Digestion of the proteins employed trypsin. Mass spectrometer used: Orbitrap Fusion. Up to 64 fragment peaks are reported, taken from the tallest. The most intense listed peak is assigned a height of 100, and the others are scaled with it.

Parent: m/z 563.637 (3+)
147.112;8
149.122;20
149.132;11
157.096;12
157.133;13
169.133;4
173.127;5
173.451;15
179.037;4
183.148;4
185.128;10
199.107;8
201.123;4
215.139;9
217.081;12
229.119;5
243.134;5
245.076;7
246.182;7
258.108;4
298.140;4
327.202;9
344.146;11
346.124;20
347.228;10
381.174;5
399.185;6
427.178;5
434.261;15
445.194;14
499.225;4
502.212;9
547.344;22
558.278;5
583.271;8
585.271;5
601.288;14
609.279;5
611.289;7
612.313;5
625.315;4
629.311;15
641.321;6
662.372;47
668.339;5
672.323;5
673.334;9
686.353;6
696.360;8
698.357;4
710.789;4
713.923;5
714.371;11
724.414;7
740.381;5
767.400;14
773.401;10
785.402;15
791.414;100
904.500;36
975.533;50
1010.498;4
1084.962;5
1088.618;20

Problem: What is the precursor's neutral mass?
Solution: The m/z less the proton mass (1.00728), all multiplied by 3, is 1687.889 Da.

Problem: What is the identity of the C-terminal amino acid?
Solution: K, lysine.

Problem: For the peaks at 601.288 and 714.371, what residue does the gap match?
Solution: The residue mass of leucine or isoleucine (L/I) is 113.084, which matches the gap of 113.083.

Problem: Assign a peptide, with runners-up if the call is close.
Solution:
  GVTDEVLAIEDLSTVK (99%)

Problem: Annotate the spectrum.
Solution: 147.11 y1; 157.10 b2; 157.13 int LA-CO; 173.13 int VT-CO; 185.13 int LA; 201.12 int VT; 215.14 int IE-CO; 217.08 int TD; 229.12 int EV; 243.13 int IE; 245.08 int DE; 246.18 y2; 344.15 int DEV; 346.12 int TDE; 347.23 y3; 434.26 y4; 445.19 int VTDE; 502.21 b5; 547.34 y5; 583.27 b6-H2O; 601.29 b6; 662.37 y6; 696.36 b7-H2O; 714.37 b7; 767.40 b8-H2O; 773.40 y7-H2O; 785.40 b8; 791.41 y7; 904.50 y8; 975.53 y9; 1088.62 y10